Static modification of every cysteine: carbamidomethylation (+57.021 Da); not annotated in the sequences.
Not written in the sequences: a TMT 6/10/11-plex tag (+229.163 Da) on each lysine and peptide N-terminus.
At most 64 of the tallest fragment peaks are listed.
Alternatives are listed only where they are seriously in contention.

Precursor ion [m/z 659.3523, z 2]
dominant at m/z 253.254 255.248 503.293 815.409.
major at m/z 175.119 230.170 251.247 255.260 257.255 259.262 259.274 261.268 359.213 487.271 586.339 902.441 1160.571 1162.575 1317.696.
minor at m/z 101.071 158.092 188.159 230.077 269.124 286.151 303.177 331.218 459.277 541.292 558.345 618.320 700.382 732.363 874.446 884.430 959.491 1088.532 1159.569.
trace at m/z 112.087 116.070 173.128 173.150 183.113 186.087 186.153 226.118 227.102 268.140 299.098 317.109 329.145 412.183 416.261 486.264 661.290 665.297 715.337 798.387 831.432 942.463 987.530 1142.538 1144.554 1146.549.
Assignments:
* 101.071 = imm. Q
* 112.087 = imm. R-NH3
* 158.092 = y1-NH3
* 175.119 = y1
* 230.170 = tag ion
* 286.151 = y2-NH3
* 299.098 = internal-NDS-H2O
* 303.177 = y2
* 317.109 = internal-NDS
* 329.145 = internal-VND
* 331.218 = a1
* 359.213 = b1
* 416.261 = y3
* 459.277 = a2
* 486.264 = y4-NH3
* 487.271 = b2
* 503.293 = y4
* 558.345 = a3
* 586.339 = b3
* 618.320 = y5
* 700.382 = b4
* 715.337 = y6-NH3
* 732.363 = y6
* 798.387 = b5-NH3
* 815.409 = b5
* 831.432 = y7
* 874.446 = a6
* 884.430 = b6-H2O
* 902.441 = b6
* 942.463 = y8-NH3
* 959.491 = y8
* 1317.696 = precursor
Assignment: EQVNDSIQR - 99%
Formula: C51[13C]4H93N16[15N]O20
Precursor error: +1.0 ppm
Backbone bonds with an ion: 8 of 8
From protein: Programmed cell death 6-interacting protein (MGAL_10B068196, A0A8B6D9E3)
Protein positions: 616-624
Taxon: Mytilus galloprovincialis
Measured neutral mass: 1316.690 Da
Order not shown by the fragments: none

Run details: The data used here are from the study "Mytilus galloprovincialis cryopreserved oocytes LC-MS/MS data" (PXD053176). Species sampled: Mytilus galloprovincialis. Experimental condition: material: oocytes; multiplexed conditions: seawater control, DMSO 1.5 M, ethylene glycol 1.5 M, each cryoprotectant with flash freezing or monitored slow freezing; fraction: 1. Peptides were produced with trypsin as the protease. Measurements were performed with LTQ Orbitrap Elite as the instrument.